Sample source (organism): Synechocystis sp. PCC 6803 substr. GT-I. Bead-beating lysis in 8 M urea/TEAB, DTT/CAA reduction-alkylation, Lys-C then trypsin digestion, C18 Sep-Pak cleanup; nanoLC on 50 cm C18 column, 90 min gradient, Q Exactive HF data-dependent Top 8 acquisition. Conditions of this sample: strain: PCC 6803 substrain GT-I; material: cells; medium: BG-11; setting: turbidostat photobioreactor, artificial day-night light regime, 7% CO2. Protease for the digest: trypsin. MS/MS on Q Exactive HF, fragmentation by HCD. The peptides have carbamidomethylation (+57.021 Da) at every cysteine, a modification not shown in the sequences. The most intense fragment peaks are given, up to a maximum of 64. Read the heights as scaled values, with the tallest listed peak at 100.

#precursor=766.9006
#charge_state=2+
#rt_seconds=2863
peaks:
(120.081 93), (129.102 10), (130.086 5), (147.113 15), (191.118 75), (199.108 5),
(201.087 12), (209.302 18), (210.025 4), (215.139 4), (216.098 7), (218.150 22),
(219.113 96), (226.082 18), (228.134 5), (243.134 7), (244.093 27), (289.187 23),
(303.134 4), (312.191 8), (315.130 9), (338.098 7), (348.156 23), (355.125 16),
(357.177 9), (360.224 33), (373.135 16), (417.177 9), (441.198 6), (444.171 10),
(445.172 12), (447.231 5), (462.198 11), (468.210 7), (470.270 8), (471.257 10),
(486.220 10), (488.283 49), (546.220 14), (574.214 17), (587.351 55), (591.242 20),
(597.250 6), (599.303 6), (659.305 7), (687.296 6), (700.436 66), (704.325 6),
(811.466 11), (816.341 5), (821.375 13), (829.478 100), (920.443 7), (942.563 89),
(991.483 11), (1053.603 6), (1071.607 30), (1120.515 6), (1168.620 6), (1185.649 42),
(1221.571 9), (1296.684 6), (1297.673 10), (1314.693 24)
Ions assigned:
m/z 120.081: immonium F
m/z 129.102: y1-H2O
m/z 130.086: y1-NH3
m/z 147.113: y1
m/z 191.118: a2
m/z 201.087: AE internal
m/z 215.139: EL-CO internal
m/z 216.098: EN-CO internal
m/z 218.150: y2
m/z 219.113: b2
m/z 226.082: EN-H2O internal
m/z 228.134: VQ internal
m/z 243.134: EL internal
m/z 244.093: EN internal
m/z 289.187: y3
m/z 315.130: AEN internal
m/z 348.156: b3
m/z 355.125: ENE-H2O internal
m/z 357.177: NEL internal
m/z 360.224: y4
m/z 373.135: ENE internal
m/z 444.171: AENE internal
m/z 445.172: b4-NH3
m/z 462.198: b4
m/z 471.257: y5-NH3
m/z 486.220: ENEL internal
m/z 488.283: y5
m/z 574.214: b5-NH3
m/z 587.351: y6
m/z 591.242: b5
m/z 687.296: b6-NH3
m/z 700.436: y7
m/z 704.325: b6
m/z 811.466: y8-H2O
m/z 816.341: b7-NH3
m/z 829.478: y8
m/z 942.563: y9
m/z 1053.603: y10-H2O
m/z 1071.607: y10
m/z 1168.620: y11-NH3
m/z 1185.649: y11
m/z 1296.684: y12-H2O
m/z 1297.673: y12-NH3
m/z 1314.693: y12
Top hit: FAENELELVQAAAK 99%
Modified residues: none; Error: -1.0 ppm; Cleavages seen: 12 of 13; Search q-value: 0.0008; Neutral mass: 1531.787 Da; Cleavage: one end was not made by the enzyme; Order not fixed by the main ion series: F1-A2